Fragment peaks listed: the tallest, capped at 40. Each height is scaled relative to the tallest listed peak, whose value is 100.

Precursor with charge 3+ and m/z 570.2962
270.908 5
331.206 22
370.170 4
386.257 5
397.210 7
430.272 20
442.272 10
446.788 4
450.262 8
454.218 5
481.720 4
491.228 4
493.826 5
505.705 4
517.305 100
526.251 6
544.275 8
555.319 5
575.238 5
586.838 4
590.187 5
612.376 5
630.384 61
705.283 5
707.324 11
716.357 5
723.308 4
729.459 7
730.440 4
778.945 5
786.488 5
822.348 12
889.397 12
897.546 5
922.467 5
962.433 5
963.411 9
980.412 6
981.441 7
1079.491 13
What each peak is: 517.305 y5 | 630.384 y6 | 331.206 y3 | 430.272 y4 | 1079.491 b10 | 822.348 b7 | 707.324 b6 | 544.275 b5 | 397.210 b4 | 729.459 y7 | 980.412 b9 | 526.251 b5-H2O | 612.376 y6-H2O | 786.488 y8 | 962.433 b9-H2O
Proposed peptides:
1) VPAEFYDTGVLSVGVR (prob. 99%)
Modified residues: none
Formula: C78H121N19O24
Calculated monoisotopic mass: 1707.8832 Da
Bond coverage: 10 of 15
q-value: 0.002
Organism: Amphora coffeiformis
Order not shown by the fragments: V1-E4, G14-R16

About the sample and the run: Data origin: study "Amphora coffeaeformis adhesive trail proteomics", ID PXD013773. Sample from Amphora coffeiformis. The sample: material: adhesive trail material; extract: purified HMW component; treatment: anhydrous HF; method: Impact HD QTOF, 60 min gradient. The peptides come from proteins digested with trypsin.